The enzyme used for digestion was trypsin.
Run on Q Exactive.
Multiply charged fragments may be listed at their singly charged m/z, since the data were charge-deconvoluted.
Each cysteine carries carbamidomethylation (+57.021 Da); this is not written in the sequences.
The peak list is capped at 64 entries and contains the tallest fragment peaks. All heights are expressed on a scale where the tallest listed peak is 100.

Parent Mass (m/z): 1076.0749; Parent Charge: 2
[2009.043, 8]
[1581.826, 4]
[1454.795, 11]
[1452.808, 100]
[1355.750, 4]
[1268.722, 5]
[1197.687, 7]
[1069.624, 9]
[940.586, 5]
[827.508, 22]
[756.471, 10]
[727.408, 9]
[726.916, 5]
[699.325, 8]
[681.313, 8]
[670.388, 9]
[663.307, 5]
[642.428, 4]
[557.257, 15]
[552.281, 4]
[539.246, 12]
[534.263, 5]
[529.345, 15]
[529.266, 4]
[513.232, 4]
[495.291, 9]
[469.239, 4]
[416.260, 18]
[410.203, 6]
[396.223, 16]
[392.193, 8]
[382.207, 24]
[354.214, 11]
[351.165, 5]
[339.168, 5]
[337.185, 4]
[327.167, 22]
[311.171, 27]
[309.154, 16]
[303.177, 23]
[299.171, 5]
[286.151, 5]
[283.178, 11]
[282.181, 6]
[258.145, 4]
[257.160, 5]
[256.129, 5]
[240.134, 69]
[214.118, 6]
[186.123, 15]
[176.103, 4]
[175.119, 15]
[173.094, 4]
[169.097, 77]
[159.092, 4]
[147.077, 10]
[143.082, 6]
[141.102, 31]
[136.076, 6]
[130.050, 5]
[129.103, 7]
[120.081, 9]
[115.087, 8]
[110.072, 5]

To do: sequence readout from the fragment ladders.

The precursor at m/z 1076.0749 with charge 2+ has a neutral mass of 2150.135 Da.

The y-ion series, read from the C-terminus, with a start of 19.018 (water plus a proton):
y1 175.119: +156.101 = R
y2 303.177: +128.058 = Q
y3 416.260: +113.083 = L/I
y4 529.345: +113.085 = L/I
y5 642.428: +113.083 = L/I
y6 756.471: +114.043 = N
y7 827.508: +71.037 = A
y8 940.586: +113.078 = L/I
y9 1069.624: +129.038 = E
y10 1197.687: +128.063 = Q
y11 1268.722: +71.035 = A
y12 1355.750: +87.028 = S
y13 1452.808: +97.058 = P
y? 2009.043: +556.235 = residues left unassigned
What is left from the last y ion to MH+: 142.10 = residues left unassigned

Starting from a proton (1.007), the b series reads from the N-terminus:
b2 143.082: +142.075 = perhaps A + A
b3 240.134: +97.052 = P
b4 311.171: +71.037 = A
b5 382.207: +71.036 = A
b6 469.239: +87.032 = S
b8 699.325: +230.086 = perhaps E + T (order unknown)

These steps get as far as <gap 142.075>PAAS<gap 230.086>PSAQELANLLLQR, leaving the gaps open. Mass does not tell L from I, so L stands for either.

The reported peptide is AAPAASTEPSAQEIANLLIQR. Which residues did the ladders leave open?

- AA: calculated 142.074, observed 142.075
- TE: calculated 230.090, observed 230.086
Peptide mass: 2150.133 Da (calculated).

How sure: 0.99
Peaks accounted for:
115.087 a2
141.102 internal AP-CO
143.082 b2
169.097 internal AP
175.119 y1
240.134 b3
256.129 internal PSA
283.178 a4
286.151 y2-NH3
299.171 internal IAN
303.177 y2
311.171 b4
327.167 internal PAAS
354.214 a5
382.207 b5
416.260 y3
469.239 b6
513.232 internal PSAQE
529.345 y4
552.281 b7-H2O
557.257 internal PAASTE
642.428 y5
681.313 b8-H2O
699.325 b8
726.916 y13++
756.471 y6
827.508 y7
940.586 y8
1069.624 y9
1197.687 y10
1268.722 y11
1355.750 y12
1452.808 y13
2009.043 y19